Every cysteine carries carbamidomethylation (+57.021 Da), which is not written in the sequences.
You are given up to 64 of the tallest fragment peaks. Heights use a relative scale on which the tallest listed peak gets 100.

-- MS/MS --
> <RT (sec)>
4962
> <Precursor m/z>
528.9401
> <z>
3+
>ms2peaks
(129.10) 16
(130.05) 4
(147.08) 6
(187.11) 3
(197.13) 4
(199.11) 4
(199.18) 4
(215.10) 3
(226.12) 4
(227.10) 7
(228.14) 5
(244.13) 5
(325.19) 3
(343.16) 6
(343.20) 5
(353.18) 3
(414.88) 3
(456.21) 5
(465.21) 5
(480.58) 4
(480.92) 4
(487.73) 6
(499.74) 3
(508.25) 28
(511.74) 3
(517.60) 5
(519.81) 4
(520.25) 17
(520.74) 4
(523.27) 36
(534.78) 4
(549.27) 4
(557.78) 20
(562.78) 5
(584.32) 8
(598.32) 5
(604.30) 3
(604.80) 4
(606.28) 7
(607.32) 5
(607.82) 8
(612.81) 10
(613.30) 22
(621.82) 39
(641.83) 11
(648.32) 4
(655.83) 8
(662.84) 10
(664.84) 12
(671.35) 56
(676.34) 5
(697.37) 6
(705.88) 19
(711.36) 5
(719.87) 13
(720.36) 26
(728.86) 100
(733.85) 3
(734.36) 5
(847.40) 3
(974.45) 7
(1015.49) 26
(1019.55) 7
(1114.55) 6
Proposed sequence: unknown
Measured neutral mass: 1583.798 Da

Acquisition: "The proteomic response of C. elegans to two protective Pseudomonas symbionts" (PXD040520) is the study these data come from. Sample species: Caenorhabditis elegans. Recorded for this sample: material: whole body; genotype: wild type; treatment: Pseudomonas lurida MYb11; time: 12 h post L4 (young adult); medium: peptone-free medium plates. Proteolysis: trypsin. Spectra were acquired by HCD fragmentation; the instrument was Orbitrap Fusion Lumos.